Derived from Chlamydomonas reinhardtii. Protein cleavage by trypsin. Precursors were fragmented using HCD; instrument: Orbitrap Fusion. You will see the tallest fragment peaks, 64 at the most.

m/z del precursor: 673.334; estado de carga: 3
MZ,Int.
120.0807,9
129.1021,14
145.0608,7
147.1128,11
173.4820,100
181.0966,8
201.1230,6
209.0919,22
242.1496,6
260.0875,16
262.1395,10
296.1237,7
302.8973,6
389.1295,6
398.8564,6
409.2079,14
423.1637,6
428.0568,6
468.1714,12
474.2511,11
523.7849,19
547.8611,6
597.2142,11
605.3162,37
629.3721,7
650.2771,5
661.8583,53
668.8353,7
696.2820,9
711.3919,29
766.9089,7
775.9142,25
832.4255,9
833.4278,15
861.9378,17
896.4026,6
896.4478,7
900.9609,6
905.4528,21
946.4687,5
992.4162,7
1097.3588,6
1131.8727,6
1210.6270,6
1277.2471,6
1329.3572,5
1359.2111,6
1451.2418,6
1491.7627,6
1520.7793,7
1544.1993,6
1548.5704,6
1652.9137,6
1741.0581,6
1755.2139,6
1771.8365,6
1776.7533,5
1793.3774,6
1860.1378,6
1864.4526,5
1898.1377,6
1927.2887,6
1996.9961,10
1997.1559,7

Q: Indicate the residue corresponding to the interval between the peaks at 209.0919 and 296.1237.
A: Difference 87.0318, in line with serine (S) (residue mass 87.0320).

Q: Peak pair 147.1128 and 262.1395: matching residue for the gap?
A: Gap: 115.0267 | Match: aspartate (D) | Residue mass: 115.0269

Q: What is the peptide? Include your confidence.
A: [-17.0265]-QPSGDEVLYVRPDAVFDK
Confidence: 99%
Competing matches: none close

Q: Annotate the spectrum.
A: {"imm F": 120.0807, "y1-H2O": 129.1021, "int. SG": 145.0608, "y1": 147.1128, "a2": 181.0966, "b2": 209.0919, "int. SGD": 260.0875, "y2": 262.1395, "b3": 296.1237, "int. SGDE": 389.1295, "y3": 409.2079, "b5": 468.1714, "y8^2+": 474.2511, "y9^2+": 523.7849, "b6": 597.2142, "y10^2+": 605.3162, "y11^2+": 661.8583, "b7": 696.2820, "y12^2+": 711.3919, "y13-H2O^2+": 766.9089, "y13^2+": 775.9142, "y14^2+": 833.4278, "y15^2+": 861.9378, "y16-H2O^2+": 896.4478, "y16^2+": 905.4528}

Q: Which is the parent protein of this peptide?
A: glucose-6-phosphate 1-epimerase (Q9M6D7), residues 79 to 96; the same sequence is also encoded elsewhere (other genes: 1).

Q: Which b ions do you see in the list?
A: b2, b3, b5, b6 and b7.

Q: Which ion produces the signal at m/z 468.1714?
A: That's b5 at m/z 468.1714, in other words the first 5 residues (QPSGD), charge 1+.